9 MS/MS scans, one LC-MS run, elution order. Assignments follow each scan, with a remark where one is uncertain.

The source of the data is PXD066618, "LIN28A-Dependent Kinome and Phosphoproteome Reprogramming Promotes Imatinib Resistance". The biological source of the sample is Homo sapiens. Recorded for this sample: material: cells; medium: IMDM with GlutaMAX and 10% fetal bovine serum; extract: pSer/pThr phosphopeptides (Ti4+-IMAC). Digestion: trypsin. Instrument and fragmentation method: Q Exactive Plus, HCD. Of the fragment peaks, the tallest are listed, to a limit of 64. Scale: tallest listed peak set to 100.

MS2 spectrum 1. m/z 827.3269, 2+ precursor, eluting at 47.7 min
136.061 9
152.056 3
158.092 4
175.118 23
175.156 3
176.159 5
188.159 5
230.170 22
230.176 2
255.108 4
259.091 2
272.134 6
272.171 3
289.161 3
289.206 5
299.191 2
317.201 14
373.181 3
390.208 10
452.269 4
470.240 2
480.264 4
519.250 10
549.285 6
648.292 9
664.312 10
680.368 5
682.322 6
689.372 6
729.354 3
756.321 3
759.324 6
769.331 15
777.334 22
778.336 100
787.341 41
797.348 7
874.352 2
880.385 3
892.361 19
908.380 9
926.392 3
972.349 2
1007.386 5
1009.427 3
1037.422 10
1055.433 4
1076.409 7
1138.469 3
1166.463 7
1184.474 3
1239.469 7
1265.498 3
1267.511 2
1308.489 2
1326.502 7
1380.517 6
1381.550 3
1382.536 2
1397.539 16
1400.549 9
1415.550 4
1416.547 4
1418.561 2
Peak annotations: [(175.118, "y1 +R"), (289.161, "y2 +N"), (390.208, "y3 +T"), (519.250, "y4 +E"), (648.292, "y5 +E"), (777.334, "y6 +E"), (892.361, "y7 +D"), (1007.386, "y8 +D"), (317.201, "b1 +(+229.16)-S"), (480.264, "b2 +Y"), (158.092, "y1-17"), (272.134, "y2-17"), (373.181, "y3-17"), (759.324, "y6-18"), (874.352, "y7-18"), (1076.409, "y9-98"), (1239.469, "y10-98"), (549.285, "b3-98"), (664.312, "b4-98"), (908.380, "b6-98"), (1037.422, "b7-98"), (1166.463, "b8-98"), (1267.511, "b9-98"), (1381.550, "b10-98"), (289.206, "a1"), (452.269, "a2"), (778.336, "precursor-98^2"), (259.091, "internal-EE"), (230.170, "tag ion")]
Proposed sequence: (+229.16)-SYS(+79.97)DDEEETNR 99%
PTMs: a TMT 6/10/11-plex tag on the N-terminus and phosphorylation on S3 | Formula: C60[13C]4H98N16[15N]O32P | Calculated monoisotopic mass: 1652.6406 Da | Organism: Homo sapiens | Termini: one end was not made by the enzyme | Stretches of unproven order: none

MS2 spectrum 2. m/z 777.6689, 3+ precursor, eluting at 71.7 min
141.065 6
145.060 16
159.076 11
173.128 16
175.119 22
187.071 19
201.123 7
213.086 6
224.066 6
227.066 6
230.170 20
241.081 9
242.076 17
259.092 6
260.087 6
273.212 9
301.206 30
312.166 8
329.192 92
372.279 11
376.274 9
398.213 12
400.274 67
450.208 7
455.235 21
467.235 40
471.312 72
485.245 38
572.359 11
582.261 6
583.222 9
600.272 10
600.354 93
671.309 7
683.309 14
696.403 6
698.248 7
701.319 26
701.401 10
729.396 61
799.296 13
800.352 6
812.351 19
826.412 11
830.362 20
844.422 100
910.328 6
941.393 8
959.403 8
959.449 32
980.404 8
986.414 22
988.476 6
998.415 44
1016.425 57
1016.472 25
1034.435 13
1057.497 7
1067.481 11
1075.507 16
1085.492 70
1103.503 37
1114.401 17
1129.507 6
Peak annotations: [(175.119, "y1 +R"), (329.192, "y3 +PG"), (583.222, "y5 +SS(+79.97)"), (698.248, "y6 +D"), (799.296, "y7 +T"), (1114.401, "y10 +GEE"), (301.206, "b1 +(+229.16)-A"), (400.274, "b2 +V"), (471.312, "b3 +A"), (600.354, "b4 +E"), (729.396, "b5 +E"), (844.422, "b6 +D"), (959.449, "b7 +N(+0.98)"), (1016.472, "b8 +G"), (1103.503, "b9 +S"), (312.166, "y3-17"), (398.213, "y4-98"), (485.245, "y5-98"), (600.272, "y6-98"), (701.319, "y7-98"), (830.362, "y8-98"), (910.328, "y8-18"), (959.403, "y9-98"), (1016.425, "y10-98"), (1129.507, "y11-98"), (826.412, "b6-18"), (1085.492, "b9-18"), (273.212, "a1"), (372.279, "a2"), (572.359, "a4"), (701.401, "a5"), (988.476, "a8"), (1075.507, "a9"), (145.060, "internal-GS"), (159.076, "internal-GE-28"), (173.128, "internal-SI-28"), (187.071, "internal-GE"), (201.123, "internal-SI"), (241.081, "internal-EE-18"), (242.076, "internal-N(+0.98)GS-18"), (259.092, "internal-EE"), (260.087, "internal-N(+0.98)GS"), (230.170, "tag ion")]
Proposed sequence: (+229.16)-AVAEEDN(+0.98)GSIGEETDSS(+79.97)PGR picked at isotope +1 90%
PTMs: a TMT 6/10/11-plex tag on the N-terminus, deamidation on N7 and phosphorylation on S17 | Formula: C87[13C]4H146N24[15N]O44P | Calculated monoisotopic mass: 2328.9798 Da | Organism: Homo sapiens | Stretches of unproven order: G11-E13, S16-S17, P18-G19

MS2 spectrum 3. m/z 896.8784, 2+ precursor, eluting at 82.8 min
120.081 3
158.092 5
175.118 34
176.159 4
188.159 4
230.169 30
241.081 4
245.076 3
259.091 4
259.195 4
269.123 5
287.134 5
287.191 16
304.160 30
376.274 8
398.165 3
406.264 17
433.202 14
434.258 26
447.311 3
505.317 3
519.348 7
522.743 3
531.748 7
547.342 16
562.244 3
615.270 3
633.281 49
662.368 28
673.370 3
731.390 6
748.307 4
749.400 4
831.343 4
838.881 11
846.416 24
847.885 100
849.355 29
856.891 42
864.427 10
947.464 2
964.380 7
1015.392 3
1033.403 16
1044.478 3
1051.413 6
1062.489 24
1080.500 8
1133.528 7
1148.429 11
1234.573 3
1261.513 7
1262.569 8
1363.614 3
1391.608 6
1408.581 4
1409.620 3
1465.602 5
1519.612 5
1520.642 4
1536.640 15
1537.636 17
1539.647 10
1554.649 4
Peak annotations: [(175.118, "y1 +R"), (304.160, "y2 +E"), (433.202, "y3 +E"), (562.244, "y4 +E"), (633.281, "y5 +A"), (748.307, "y6 +D"), (849.355, "y7 +T"), (964.380, "y8 +D"), (287.191, "b1 +(+229.16)-G"), (434.258, "b2 +F"), (547.342, "b3 +I"), (662.368, "b4 +D"), (158.092, "y1-17"), (287.134, "y2-17"), (615.270, "y5-18"), (831.343, "y7-18"), (1033.403, "y9-98"), (1148.429, "y10-98"), (1261.513, "y11-98"), (1408.581, "y12-98"), (731.390, "b5-98"), (846.416, "b6-98"), (947.464, "b7-98"), (1062.489, "b8-98"), (1133.528, "b9-98"), (1262.569, "b10-98"), (1391.608, "b11-98"), (1520.642, "b12-98"), (259.195, "a1"), (406.264, "a2"), (519.348, "a3"), (847.885, "precursor-98^2"), (241.081, "internal-EE-18"), (259.091, "internal-EE"), (120.081, "Imm-F"), (230.169, "tag ion")]
Proposed sequence: (+229.16)-GFIDS(+79.97)DTDAEEER 90% / (+229.16)-GFIDSDT(+79.97)DAEEER 5%
PTMs: a TMT 6/10/11-plex tag on the N-terminus and phosphorylation on S5 | Formula: C68[13C]4H111N17[15N]O33P | Calculated monoisotopic mass: 1791.7403 Da | Organism: Homo sapiens | Termini: one end was not made by the enzyme | Stretches of unproven order: none

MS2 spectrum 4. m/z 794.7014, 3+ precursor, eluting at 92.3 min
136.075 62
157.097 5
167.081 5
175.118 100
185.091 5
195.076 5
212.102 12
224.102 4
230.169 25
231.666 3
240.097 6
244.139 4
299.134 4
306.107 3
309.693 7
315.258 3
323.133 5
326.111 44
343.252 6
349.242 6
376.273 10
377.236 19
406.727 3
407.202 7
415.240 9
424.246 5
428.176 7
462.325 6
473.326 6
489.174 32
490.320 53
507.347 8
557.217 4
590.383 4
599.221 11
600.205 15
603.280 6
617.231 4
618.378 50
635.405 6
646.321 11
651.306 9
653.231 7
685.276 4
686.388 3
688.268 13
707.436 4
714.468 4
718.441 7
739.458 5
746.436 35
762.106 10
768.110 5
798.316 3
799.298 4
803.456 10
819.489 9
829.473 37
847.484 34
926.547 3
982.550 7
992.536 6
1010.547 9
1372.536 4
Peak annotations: [(175.118, "y1 +R"), (326.111, "y2 +C(+47.98)"), (489.174, "y3 +Y"), (617.231, "y4 +Q"), (688.268, "y5 +A"), (1372.536, "y12"), (377.236, "b1 +(+229.16)-F"), (490.320, "b2 +I"), (618.378, "b3 +Q"), (746.436, "b4 +Q"), (847.484, "b5 +T"), (1010.547, "b6 +Y"), (599.221, "y4-18"), (600.205, "y4-17"), (799.298, "y6-17"), (557.217, "y9-18^2"), (829.473, "b5-18"), (992.536, "b6-18"), (349.242, "a1"), (462.325, "a2"), (590.383, "a3"), (718.441, "a4"), (819.489, "a5"), (982.550, "a6"), (157.097, "internal-PS-28"), (167.081, "internal-PS-18"), (185.091, "internal-PS"), (299.134, "internal-PSGG"), (428.176, "internal-PSGGE"), (136.075, "Imm-Y"), (230.169, "tag ion")]
Proposed sequence: (+229.16)-FIQQTYPSGGEEQAQYC(+47.98)R 90%
PTMs: a TMT 6/10/11-plex tag on the N-terminus and trioxidation on C17 | Formula: C99[13C]4H153N26[15N]O36S | Calculated monoisotopic mass: 2381.0797 Da | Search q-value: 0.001 | Organism: Homo sapiens | Stretches of unproven order: P7-Q13

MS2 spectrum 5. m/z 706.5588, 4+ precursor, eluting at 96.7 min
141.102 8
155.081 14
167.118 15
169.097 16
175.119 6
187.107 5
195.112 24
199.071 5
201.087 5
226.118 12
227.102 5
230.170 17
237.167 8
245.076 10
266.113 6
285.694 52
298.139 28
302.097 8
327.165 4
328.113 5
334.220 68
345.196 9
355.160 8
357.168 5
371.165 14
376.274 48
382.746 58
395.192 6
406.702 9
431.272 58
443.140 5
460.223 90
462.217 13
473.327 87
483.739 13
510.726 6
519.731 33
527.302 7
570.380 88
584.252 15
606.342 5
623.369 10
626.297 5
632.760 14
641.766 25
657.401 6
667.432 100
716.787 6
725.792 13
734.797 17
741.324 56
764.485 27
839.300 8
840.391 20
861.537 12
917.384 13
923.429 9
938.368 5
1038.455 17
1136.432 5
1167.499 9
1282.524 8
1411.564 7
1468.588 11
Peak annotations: [(376.274, "y1 +K(+229.16)"), (473.327, "y2 +P"), (237.167, "y2^2"), (570.380, "y3 +P"), (285.694, "y3^2"), (667.432, "y4 +P"), (334.220, "y4^2"), (764.485, "y5 +P"), (382.746, "y5^2"), (861.537, "y6 +P"), (431.272, "y6^2"), (345.196, "b1 +(+229.16)-D"), (460.223, "b2 +D"), (839.300, "b5 +PS(+79.97)D"), (938.368, "b6 +V"), (626.297, "b4-98"), (741.324, "b5-98"), (840.391, "b6-98"), (1136.432, "b8-98"), (141.102, "internal-PA-28"), (155.081, "internal-GP"), (167.118, "internal-PP-28"), (169.097, "internal-PA"), (195.112, "internal-PP"), (201.087, "internal-AE"), (226.118, "internal-GPA"), (227.102, "internal-EP"), (245.076, "internal-DE"), (298.139, "internal-PAE"), (302.097, "internal-DEG"), (355.160, "internal-EGPA"), (395.192, "internal-PAEP"), (230.170, "tag ion")]
Proposed sequence: (+229.16)-DDPS(+79.97)DVT(+79.97)DEDEGPAEPPPPPK(+229.16) picked at isotope +1 99%
PTMs: a TMT 6/10/11-plex tag on the N-terminus, phosphorylation on S4, phosphorylation on T7 and a TMT 6/10/11-plex tag on K21 | Formula: C109[13C]8H180N24[15N]2O50P2 | Calculated monoisotopic mass: 2821.2026 Da | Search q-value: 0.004 | Organism: Homo sapiens | Stretches of unproven order: P3-D5, T7-E15

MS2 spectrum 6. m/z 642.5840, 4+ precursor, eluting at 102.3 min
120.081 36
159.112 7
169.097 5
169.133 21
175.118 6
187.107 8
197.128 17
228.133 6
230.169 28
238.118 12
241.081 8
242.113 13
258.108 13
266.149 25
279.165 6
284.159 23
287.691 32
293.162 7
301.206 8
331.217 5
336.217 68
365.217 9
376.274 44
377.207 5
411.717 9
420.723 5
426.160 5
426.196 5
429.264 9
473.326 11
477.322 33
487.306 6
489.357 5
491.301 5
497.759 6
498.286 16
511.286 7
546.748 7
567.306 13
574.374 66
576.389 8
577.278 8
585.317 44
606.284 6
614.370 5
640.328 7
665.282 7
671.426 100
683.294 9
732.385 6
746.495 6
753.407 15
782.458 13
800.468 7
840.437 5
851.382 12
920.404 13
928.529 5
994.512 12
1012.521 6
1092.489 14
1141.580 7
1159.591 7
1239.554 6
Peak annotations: [(376.274, "y1 +K(+229.16)"), (477.322, "y2 +T"), (574.374, "y3 +P"), (287.691, "y3^2"), (671.426, "y4 +P"), (336.217, "y4^2"), (800.468, "y5 +E"), (928.529, "y6 +Q"), (301.206, "b1 +(+229.16)-A"), (429.264, "b2 +Q"), (683.294, "b4 +S(+79.97)S"), (851.382, "b6 +PA"), (782.458, "y5-18"), (498.286, "b3-98"), (585.317, "b4-98"), (665.282, "b4-18"), (753.407, "b6-98"), (840.437, "b7-98"), (920.404, "b7-18"), (1012.521, "b9-98"), (1092.489, "b9-18"), (1159.591, "b10-98"), (1239.554, "b10-18"), (159.112, "internal-VS-28"), (169.097, "internal-PA"), (169.133, "internal-PV-28"), (187.107, "internal-VS"), (197.128, "internal-PV"), (228.133, "internal-VQ"), (258.108, "internal-QE"), (266.149, "internal-PVS-18"), (284.159, "internal-PVS"), (511.286, "internal-PVSVQ"), (640.328, "internal-PVSVQE"), (120.081, "Imm-F"), (230.169, "tag ion")]
Proposed sequence: (+229.16)-AQS(+79.97)SPASATFPVSVQEPPTK(+229.16) 70% / (+229.16)-AQSS(+79.97)PASATFPVSVQEPPTK(+229.16) 25%
Organism: Homo sapiens

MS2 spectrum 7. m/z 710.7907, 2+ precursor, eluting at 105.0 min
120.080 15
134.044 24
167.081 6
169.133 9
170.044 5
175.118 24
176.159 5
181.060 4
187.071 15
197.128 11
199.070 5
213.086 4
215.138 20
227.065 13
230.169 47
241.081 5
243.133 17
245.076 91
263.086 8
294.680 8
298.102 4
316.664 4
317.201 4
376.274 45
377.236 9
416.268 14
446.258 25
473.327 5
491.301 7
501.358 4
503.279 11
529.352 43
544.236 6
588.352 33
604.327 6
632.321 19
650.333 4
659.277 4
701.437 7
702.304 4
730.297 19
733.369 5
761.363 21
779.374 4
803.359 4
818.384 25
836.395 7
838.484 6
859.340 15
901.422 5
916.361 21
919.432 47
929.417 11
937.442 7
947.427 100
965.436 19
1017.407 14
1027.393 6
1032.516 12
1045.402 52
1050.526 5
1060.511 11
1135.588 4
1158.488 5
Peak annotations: [(134.044, "y1 +D"), (263.086, "y2 +E"), (377.236, "b1 +(+229.16)-F"), (544.236, "b2 +S(+79.97)"), (730.297, "b4 +GE"), (859.340, "b5 +E"), (916.361, "b6 +G"), (1045.402, "b7 +E"), (1158.488, "b8 +I"), (245.076, "y2-18"), (446.258, "b2-98"), (503.279, "b3-98"), (632.321, "b4-98"), (761.363, "b5-98"), (818.384, "b6-98"), (947.427, "b7-98"), (1027.393, "b7-18"), (1060.511, "b8-98"), (702.304, "a4"), (1017.407, "a7"), (187.071, "internal-GE"), (215.138, "internal-EI-28"), (243.133, "internal-EI"), (120.080, "Imm-F"), (230.169, "tag ion")]
Proposed sequence: (+229.16)-FS(+79.97)GEEGEIED 99%
PTMs: a TMT 6/10/11-plex tag on the N-terminus and phosphorylation on S2 | Formula: C54[13C]4H87N11[15N]O27P | Calculated monoisotopic mass: 1419.5646 Da | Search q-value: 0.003 | Organism: Homo sapiens | Termini: one end was not made by the enzyme | Stretches of unproven order: G3-E4

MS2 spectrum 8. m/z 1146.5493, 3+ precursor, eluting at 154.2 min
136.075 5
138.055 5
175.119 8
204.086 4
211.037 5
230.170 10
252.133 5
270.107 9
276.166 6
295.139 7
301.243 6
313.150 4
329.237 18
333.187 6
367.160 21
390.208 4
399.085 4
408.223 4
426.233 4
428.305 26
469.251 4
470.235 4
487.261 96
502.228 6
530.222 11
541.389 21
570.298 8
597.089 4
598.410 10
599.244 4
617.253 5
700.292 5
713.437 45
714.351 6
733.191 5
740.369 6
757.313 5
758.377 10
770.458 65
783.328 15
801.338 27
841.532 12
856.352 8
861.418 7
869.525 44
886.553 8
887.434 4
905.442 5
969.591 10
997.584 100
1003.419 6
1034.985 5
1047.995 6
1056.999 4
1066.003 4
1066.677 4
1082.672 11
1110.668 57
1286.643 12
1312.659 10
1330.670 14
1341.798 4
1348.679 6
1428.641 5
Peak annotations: [(175.119, "y1 +R"), (276.166, "y2 +T"), (333.187, "y3 +G"), (390.208, "y4 +G"), (487.261, "y5 +P"), (856.352, "y8 +STT(+79.97)"), (1003.419, "y9 +F"), (1428.641, "y14"), (329.237, "b1 +(+229.16)-V"), (428.305, "b2 +V"), (541.389, "b3 +L"), (598.410, "b4 +G"), (713.437, "b5 +D"), (770.458, "b6 +G"), (869.525, "b7 +V"), (997.584, "b8 +Q"), (1110.668, "b9 +L"), (469.251, "y5-18"), (470.235, "y5-17"), (570.298, "y6-98"), (758.377, "y8-98"), (905.442, "y9-98"), (1330.670, "y14-98"), (301.243, "a1"), (841.532, "a7"), (969.591, "a8"), (1082.672, "a9"), (252.133, "internal-PPG"), (270.107, "internal-PGD"), (313.150, "internal-PGGT"), (367.160, "internal-PPGD"), (426.233, "internal-PGGTL"), (530.222, "internal-PPGDY"), (617.253, "internal-PPGDYS"), (136.075, "Imm-Y"), (230.170, "tag ion")]
Proposed sequence: (+229.16)-VVLGDGVQLPPGDYSTT(+79.97)PGGTLFSTT(+79.97)PGGTR picked at isotope +1 35% / (+229.16)-VVLGDGVQLPPGDY(+79.97)STTPGGTLFSTT(+79.97)PGGTR picked at isotope +1 25% / (+229.16)-VVLGDGVQLPPGDYS(+79.97)TTPGGTLFSTT(+79.97)PGGTR picked at isotope +1 20% / (+229.16)-VVLGDGVQLPPGDYST(+79.97)TPGGTLFSTT(+79.97)PGGTR picked at isotope +1 10%
Organism: Homo sapiens

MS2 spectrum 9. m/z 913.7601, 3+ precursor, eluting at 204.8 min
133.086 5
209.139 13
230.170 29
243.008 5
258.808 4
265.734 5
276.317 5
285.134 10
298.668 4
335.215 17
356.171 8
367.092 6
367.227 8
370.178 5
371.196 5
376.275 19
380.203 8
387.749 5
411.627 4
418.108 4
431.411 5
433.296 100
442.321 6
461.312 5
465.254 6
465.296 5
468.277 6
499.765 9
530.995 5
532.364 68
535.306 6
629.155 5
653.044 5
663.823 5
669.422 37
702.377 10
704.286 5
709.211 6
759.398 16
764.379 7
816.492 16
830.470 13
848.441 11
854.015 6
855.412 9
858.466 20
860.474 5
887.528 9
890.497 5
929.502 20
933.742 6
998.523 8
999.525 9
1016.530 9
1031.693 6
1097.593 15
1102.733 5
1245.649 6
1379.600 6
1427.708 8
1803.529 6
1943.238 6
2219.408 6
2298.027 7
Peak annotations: [(376.275, "y1 +K(+229.16)"), (433.296, "y2 +G"), (532.364, "y3 +V"), (669.422, "y4 +H"), (335.215, "y4^2"), (816.492, "y5 +F"), (887.528, "y6 +A"), (367.227, "b1 +(+229.16)-H"), (468.277, "b2 +T"), (702.377, "b4 +FS"), (759.398, "b5 +G"), (380.203, "b5^2"), (858.466, "b6 +V"), (929.502, "b7 +A"), (465.254, "b7^2"), (1016.530, "b8 +S"), (371.196, "b5-18^2"), (998.523, "b8-18"), (499.765, "b8-18^2"), (1097.593, "b9-18"), (830.470, "a6"), (285.134, "internal-FH"), (356.171, "internal-AFH"), (230.170, "tag ion"), (999.525, "b8-18 iso1")]
Proposed sequence: (+229.16)-HTFSGVASVESS(+79.97)S(+79.97)GEAFHVGK(+229.16) picked at isotope +1 20% / (+229.16)-HTFSGVASVES(+79.97)S(+79.97)SGEAFHVGK(+229.16) picked at isotope +1 20% / (+229.16)-HTFSGVASVES(+79.97)SS(+79.97)GEAFHVGK(+229.16) picked at isotope +1 15% / (+229.16)-HTFSGVAS(+79.97)VES(+79.97)SSGEAFHVGK(+229.16) picked at isotope +1 15%